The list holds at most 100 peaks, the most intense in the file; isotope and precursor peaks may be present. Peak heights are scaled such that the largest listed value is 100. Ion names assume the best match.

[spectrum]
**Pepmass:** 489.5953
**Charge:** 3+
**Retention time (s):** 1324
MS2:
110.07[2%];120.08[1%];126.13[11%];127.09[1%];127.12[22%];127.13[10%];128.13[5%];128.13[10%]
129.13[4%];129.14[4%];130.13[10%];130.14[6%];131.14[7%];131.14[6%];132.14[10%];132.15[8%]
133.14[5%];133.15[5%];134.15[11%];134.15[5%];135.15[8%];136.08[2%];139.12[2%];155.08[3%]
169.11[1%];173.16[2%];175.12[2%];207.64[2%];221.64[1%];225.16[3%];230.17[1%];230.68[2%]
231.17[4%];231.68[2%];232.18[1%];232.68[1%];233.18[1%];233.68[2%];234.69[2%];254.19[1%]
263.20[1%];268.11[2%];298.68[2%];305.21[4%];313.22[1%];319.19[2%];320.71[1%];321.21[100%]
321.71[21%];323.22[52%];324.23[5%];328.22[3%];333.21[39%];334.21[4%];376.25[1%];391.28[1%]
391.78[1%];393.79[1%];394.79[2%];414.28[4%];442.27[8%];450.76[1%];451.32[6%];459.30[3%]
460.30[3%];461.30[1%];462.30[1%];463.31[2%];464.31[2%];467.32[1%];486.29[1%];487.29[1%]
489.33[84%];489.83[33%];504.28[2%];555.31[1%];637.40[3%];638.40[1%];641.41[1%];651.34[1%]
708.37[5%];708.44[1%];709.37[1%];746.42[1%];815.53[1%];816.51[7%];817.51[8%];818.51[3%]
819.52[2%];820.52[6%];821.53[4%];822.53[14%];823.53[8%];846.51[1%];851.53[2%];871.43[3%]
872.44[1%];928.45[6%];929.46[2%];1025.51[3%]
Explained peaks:
tag reporter 127.12
tag reporter 134.15
tag reporter 126.13
tag reporter 132.14
tag reporter 127.13
tag reporter 128.13
tag reporter 130.13
tag reporter 135.15
tag reporter 132.15
b1 442.27
tag reporter 131.14
tag reporter 130.14
y8 928.45
tag reporter 131.14
tag reporter 134.15
y6 708.37
tag reporter 133.14
tag reporter 128.13
tag reporter 133.15
whole tag 305.21
tag reporter 129.13
tag reporter 129.14
a1 414.28
y7 871.43
y9 1025.51
b3++ 298.68
y1 175.12
Imm-Y 136.08
y8 M+1 929.46
Imm-H 110.07
y4 504.28
y5 651.34
Imm-F 120.08
y6 M+1 709.37
y7 M+1 872.44
b1++ 221.64
Proposed peptide: [TMTpro]-HPGYGFLSER (90%)
Modifications: a TMTpro tag on the N-terminus
Chemical formula: C61[13C]7H100N16[15N]2O18
Bond coverage: 7 of 9
Observed mass: 1465.764 Da
Order taken from the database: L7-E9

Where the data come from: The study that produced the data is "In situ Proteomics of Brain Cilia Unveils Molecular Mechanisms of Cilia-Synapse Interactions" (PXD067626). Sample organism: Mus musculus. Protein digestion was performed with trypsin. Fragmentation used: HCD.